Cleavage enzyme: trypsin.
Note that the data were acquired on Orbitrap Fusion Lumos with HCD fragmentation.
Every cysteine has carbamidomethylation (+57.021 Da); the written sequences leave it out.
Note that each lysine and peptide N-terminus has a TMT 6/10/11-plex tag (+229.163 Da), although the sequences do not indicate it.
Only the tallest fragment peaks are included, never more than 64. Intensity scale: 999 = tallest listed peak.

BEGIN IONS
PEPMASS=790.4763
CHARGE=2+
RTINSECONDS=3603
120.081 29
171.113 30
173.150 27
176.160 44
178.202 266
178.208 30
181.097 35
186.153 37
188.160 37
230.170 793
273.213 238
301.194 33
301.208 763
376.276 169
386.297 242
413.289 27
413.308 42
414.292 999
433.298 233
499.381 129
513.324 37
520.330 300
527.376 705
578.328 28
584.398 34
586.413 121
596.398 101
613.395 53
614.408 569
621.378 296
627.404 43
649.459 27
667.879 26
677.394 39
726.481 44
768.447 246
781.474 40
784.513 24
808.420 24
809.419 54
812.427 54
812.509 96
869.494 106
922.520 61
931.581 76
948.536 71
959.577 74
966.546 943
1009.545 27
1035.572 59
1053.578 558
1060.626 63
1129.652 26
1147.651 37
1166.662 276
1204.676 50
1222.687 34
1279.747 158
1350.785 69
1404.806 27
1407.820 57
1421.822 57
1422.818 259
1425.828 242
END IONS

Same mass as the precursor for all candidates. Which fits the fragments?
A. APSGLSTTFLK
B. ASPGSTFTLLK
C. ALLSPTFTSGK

Option C. Count the b and y ions that match: 4 for A, 4 for B and 19 for C.

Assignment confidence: 0.99
Peaks accounted for:
b2: 414.29
y7: 966.55
whole tag: 230.17
b1: 301.21
b3: 527.38
b4: 614.41
y8: 1053.58
y3: 520.33
y4: 621.38
y9: 1166.66
y5: 768.45
a2: 386.30
a1: 273.21
y2: 433.30
y1: 376.28
y10: 1279.75
a3: 499.38
a4: 586.41
y6: 869.49
b4-18: 596.40
b6: 812.51
a7: 931.58
b7: 959.58
y7-18: 948.54
b8: 1060.63
y8-18: 1035.57
b10: 1204.68
parent-18^2: 781.47
b9: 1147.65
Imm-F: 120.08
b9-18: 1129.65
a6: 784.51